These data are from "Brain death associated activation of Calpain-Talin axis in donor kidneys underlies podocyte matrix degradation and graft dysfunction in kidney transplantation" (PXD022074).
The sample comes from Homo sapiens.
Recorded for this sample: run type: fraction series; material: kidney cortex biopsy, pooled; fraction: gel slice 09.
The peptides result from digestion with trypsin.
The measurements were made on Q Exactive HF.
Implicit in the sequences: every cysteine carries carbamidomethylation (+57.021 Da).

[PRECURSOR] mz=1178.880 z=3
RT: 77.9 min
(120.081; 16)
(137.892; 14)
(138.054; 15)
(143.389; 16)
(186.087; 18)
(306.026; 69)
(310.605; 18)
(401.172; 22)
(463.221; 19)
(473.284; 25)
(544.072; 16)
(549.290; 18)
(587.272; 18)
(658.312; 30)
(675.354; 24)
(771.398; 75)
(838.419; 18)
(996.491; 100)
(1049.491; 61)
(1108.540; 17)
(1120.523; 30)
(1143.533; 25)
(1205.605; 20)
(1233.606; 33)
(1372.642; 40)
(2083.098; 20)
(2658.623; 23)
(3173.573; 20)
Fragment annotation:
- 120.081: imm F
- 186.087: int NA
- 401.172: b3
- 473.284: y4
- 587.272: b5
- 658.312: b6
- 675.354: y6
- 771.398: b7
- 838.419: y7
- 996.491: y9
- 1049.491: b9
- 1120.523: b10
- 1205.605: a11
- 1233.606: b11
- 1372.642: y12
Sequence: REDSVALYDAIMNAGQEEGIDNFGTYAMNALR
Confidence: probable, 90%
Alternative assignments: none found
Elemental formula: C150H232N42O53S2
Monoisotopic mass: 3533.6191 Da
Protein: Dimethylglycine dehydrogenase, mitochondrial (DMGDH, Q9UI17)